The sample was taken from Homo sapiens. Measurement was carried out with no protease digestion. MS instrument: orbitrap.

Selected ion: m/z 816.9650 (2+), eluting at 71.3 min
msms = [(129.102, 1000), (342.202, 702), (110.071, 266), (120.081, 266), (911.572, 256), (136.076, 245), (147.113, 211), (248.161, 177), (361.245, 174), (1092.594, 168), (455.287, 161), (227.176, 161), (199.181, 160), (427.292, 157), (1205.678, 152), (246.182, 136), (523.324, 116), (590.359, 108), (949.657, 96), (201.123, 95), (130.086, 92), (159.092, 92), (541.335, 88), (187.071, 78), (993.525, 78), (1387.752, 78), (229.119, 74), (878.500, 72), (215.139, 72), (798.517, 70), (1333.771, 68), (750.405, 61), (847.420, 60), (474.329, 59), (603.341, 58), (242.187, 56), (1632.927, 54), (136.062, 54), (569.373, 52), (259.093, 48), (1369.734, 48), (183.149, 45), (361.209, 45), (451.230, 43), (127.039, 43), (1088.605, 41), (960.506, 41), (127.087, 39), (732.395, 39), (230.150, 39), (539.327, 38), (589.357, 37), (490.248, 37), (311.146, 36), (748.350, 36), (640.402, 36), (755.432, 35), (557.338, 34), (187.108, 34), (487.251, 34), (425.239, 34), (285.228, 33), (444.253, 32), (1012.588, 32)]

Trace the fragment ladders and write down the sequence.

In neutral form, the 2+ precursor at m/z 816.9650 has a mass of 1631.915 Da.

The y ladder begins at 19.018 (water plus a proton) and is read from the C-terminus:
y1 147.113: +128.095 = K
y2 246.182: +99.069 = V
y3 361.209: +115.027 = D
y4 490.248: +129.039 = E
y5 603.341: +113.093 = L/I
y6 750.405: +147.064 = F
y7 878.500: +128.095 = K
y8 993.525: +115.025 = D
y9 1092.594: +99.069 = V
y10 1205.678: +113.084 = L/I
y11 1333.771: +128.093 = K
MH+ exceeds the last y ion by 299.15, corresponding to perhaps L/I + W (order unknown)

From a start of one proton (1.007), the b ions read from the N-terminal end:
b? 187.071: +186.064 = perhaps W, or A + D, or E + G (order unknown)
b? 541.335: +354.264 = residues left unassigned
b? 640.402: +99.067 = V
b? 755.432: +115.030 = D
b? 1387.752: +632.320 = residues left unassigned
From: last b ion; to: whole peptide (MH+ - H2O); difference: 227.16 = perhaps K + V (order unknown)

Between the cleavages of b 187.071 and y 1333.771, by the precursor mass: 113.09 = L/I

Reading, N- to C-terminus: [186.064 Da]LKLVDKFLEDVK (unresolved stretches are given as masses). Mass does not tell L from I, so L stands for either.

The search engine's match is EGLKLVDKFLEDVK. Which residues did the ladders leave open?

The gap of 186.064 is EG, calculated 186.064.
Peptide mass: 1631.913 Da (calculated).

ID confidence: near certain
Interpreted peaks:
- 147.11: y1+
- 246.18: y2+
- 361.21: y3+
- 490.25: y4+
- 603.34: y5+
- 750.41: y6+
- 878.50: y7+
- 993.53: y8+
- 1092.59: y9+
- 1205.68: y10+
- 1333.77: y11+
- 187.07: b2+
- 541.34: b5+
- 640.40: b6+
- 755.43: b7+
- 1387.75: b12+
- 129.10: y1-H2O+
- 130.09: y1-NH3+
- 732.40: y6-H2O+
- 523.32: b5-H2O+
- 1012.59: b9-H2O+
- 1369.73: b12-H2O+
- 1632.93: prec+
- 120.08: immonium F